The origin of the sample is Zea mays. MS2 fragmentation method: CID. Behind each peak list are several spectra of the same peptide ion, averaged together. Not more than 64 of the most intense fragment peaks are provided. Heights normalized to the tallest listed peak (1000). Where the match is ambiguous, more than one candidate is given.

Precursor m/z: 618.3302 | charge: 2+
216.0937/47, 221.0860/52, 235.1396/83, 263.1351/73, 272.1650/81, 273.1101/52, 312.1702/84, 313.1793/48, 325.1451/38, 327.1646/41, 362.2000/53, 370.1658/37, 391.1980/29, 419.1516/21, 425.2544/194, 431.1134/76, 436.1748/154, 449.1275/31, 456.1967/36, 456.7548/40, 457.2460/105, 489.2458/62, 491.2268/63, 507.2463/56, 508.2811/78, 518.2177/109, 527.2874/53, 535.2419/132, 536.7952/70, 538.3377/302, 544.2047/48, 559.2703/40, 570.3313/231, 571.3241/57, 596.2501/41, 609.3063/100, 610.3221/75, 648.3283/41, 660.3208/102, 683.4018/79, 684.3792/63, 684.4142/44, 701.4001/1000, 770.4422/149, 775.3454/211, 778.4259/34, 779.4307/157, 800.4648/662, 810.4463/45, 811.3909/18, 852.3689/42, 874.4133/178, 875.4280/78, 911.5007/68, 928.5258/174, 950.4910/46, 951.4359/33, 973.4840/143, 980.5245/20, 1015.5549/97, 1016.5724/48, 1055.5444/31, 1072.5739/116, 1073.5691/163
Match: YGSQVYIIHR - 0.99
Modifications: none | Formula: C57H86N16O15 | Monoisotopic mass: 1234.6459 Da | Matched intensity: 59% | Cleavages seen: 8 of 9
Matched peaks:
  216.09 internal-SQ
  221.09 b2
  235.14 internal-VY-CO
  263.14 internal-VY
  273.11 internal-GSQ
  312.17 y2
  391.20 internal-QVY
  419.15 b4-NH3
  425.25 y3
  436.17 b4
  507.25 a5
  508.28 y8²⁺
  518.22 b5-NH3
  527.29 internal-YIIH
  535.24 b5
  536.80 y9²⁺
  538.34 y4
  609.31 p-H2O²⁺
  684.38 y5-NH3
  701.40 y5
  800.46 y6
  811.39 b7
  911.50 y7-NH3
  928.53 y7
  1015.55 y8
  1016.57 y8 iso1
  1055.54 y9-NH3
  1072.57 y9